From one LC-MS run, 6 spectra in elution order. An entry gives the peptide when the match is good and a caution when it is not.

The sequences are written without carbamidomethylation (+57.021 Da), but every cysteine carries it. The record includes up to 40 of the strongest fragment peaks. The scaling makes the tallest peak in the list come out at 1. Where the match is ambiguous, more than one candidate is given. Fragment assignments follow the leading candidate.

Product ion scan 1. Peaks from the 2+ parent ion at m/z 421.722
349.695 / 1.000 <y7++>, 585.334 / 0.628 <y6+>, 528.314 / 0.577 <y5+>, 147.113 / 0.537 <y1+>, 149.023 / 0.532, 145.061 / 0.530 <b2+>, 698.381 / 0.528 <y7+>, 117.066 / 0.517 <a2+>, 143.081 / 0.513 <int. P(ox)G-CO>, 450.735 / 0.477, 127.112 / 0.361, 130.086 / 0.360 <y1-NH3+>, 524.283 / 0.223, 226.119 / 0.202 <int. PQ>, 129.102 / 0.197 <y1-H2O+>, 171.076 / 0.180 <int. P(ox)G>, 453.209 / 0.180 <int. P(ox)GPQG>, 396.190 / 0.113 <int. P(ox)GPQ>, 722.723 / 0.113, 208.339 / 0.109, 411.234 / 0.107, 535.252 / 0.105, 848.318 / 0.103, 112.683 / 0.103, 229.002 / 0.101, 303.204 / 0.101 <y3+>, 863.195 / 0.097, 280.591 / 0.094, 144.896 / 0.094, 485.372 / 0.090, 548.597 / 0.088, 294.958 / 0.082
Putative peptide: GSP(ox)GPQGVK
Posterior probability: 90%
Chemical formula: C35H59N11O13
Share of listed intensity explained: 68%
Protein: Collagen alpha-1(III) chain (COL3A1, P02461)
Residues the ladder does not order: G1-S2, P5-Q6, G7-V8

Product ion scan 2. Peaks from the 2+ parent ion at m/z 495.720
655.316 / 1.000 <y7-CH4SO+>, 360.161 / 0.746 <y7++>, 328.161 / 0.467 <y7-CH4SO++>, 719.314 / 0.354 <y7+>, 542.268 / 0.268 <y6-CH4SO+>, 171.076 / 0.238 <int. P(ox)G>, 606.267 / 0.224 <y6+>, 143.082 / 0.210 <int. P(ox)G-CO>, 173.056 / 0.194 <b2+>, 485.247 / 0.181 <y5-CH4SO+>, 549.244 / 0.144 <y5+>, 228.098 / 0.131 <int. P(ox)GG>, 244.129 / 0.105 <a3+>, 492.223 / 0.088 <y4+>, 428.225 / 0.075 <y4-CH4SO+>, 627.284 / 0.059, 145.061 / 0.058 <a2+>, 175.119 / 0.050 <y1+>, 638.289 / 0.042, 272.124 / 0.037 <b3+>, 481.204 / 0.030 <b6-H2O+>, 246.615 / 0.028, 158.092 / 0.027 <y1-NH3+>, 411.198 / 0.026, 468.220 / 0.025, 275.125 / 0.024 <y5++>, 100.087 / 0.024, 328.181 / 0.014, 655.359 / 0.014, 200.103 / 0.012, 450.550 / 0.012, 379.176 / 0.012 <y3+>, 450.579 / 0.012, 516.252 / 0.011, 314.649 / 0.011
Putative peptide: DGVP(ox)GGP(ox)GM(ox)R
Posterior probability: 90%
Chemical formula: C38H63N13O16S
Share of listed intensity explained: 94%
Protein: Collagen alpha-1(III) chain (COL3A1, P02461)
Residues the ladder does not order: D1-G2, G8-M9

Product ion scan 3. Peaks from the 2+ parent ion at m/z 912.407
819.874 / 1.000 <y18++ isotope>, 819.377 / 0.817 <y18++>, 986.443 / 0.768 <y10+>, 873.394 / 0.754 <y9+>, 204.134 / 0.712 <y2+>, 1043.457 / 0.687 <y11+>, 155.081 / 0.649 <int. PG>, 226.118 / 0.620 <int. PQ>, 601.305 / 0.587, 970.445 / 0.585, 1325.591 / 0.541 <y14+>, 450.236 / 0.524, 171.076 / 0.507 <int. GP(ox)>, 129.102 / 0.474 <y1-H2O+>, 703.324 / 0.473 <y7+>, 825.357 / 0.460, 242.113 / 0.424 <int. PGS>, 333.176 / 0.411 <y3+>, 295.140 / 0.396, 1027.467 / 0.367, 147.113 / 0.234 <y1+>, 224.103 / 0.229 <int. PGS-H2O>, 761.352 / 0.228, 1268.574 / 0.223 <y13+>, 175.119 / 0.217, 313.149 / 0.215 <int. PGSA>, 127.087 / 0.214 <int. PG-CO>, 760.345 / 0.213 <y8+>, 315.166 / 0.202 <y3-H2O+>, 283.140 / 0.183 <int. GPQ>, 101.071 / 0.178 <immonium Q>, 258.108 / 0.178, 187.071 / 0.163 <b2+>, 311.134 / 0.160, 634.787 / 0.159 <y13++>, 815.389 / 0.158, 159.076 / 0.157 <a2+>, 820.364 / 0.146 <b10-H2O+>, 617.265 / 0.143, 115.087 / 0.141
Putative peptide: GEPGSAGPQGP(ox)P(ox)GPSGEEGK
Posterior probability: 50%
Alternatives: GEPGSAGP(ox)QGPP(ox)GPSGEEGK, 20%
Same sequence; the site is what is uncertain.

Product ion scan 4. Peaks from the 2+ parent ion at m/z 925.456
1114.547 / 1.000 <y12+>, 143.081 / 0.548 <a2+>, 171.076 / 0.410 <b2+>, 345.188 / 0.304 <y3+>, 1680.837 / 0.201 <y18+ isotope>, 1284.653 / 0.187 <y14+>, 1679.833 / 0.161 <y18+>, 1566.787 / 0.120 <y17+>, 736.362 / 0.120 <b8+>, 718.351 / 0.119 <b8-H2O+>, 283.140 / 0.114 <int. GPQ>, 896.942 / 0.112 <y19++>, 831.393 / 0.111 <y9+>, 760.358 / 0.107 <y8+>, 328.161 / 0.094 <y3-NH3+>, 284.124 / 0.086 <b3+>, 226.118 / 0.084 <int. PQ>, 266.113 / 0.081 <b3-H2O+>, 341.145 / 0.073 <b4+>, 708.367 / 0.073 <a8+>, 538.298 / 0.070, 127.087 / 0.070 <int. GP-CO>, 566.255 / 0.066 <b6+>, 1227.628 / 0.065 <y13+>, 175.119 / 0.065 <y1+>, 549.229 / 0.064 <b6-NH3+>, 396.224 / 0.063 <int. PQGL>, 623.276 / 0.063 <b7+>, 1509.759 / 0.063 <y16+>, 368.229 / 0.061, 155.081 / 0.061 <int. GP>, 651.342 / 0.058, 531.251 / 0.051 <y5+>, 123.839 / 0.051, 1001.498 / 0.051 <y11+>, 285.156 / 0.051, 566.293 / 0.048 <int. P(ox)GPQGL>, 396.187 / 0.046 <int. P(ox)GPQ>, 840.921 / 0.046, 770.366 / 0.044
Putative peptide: GP(ox)P(ox)GPQGLP(ox)GLAGTAGEP(ox)GR
Posterior probability: 75%

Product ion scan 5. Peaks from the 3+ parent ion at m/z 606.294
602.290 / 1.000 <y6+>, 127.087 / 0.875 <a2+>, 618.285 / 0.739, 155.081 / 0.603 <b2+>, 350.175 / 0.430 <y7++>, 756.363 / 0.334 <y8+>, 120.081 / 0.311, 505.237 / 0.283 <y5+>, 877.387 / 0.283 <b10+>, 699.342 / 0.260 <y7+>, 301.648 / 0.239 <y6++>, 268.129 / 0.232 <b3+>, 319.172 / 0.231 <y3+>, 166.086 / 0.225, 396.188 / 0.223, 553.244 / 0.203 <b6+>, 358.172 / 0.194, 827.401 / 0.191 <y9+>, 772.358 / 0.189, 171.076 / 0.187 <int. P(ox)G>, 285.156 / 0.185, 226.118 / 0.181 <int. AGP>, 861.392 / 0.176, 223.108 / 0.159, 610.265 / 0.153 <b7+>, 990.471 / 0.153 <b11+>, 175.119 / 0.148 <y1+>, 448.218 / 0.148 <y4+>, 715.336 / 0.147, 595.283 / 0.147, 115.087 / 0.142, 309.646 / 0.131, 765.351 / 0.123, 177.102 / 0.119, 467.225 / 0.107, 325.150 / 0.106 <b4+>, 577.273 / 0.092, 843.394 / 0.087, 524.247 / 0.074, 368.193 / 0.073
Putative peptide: GPP(ox)GPMGPP(ox)GLAGPPGESGR
Posterior probability: 60%

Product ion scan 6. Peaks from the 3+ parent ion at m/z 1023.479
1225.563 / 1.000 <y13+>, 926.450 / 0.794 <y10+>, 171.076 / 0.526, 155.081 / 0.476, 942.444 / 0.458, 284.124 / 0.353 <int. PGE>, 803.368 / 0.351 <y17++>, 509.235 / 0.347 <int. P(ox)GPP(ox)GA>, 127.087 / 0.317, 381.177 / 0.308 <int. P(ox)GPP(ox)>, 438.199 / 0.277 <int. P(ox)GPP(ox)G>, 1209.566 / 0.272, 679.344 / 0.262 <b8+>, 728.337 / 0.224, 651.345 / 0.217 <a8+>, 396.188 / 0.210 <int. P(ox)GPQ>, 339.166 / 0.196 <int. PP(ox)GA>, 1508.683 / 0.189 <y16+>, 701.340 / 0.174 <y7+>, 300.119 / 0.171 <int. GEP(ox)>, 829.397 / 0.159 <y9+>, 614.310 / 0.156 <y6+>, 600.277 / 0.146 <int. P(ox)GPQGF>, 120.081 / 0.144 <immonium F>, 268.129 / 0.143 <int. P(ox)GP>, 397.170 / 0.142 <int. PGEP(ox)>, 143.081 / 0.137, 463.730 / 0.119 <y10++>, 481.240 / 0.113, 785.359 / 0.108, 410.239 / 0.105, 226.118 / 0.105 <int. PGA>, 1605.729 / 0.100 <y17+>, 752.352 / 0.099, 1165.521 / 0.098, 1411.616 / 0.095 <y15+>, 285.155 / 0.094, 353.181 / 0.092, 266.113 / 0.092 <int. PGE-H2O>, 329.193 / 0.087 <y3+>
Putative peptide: GLP(ox)GPP(ox)GAP(ox)GPQGFQGPPGEP(ox)GEPGASGPMGPR
Posterior probability: 25%

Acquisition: The origin of the sample is Homo sapiens. Experimental condition: material: normal palmar fascia explant tissue; clinical group: normal (carpal tunnel surgery control). Peptides were generated by digestion with trypsin. Recorded on Q Exactive.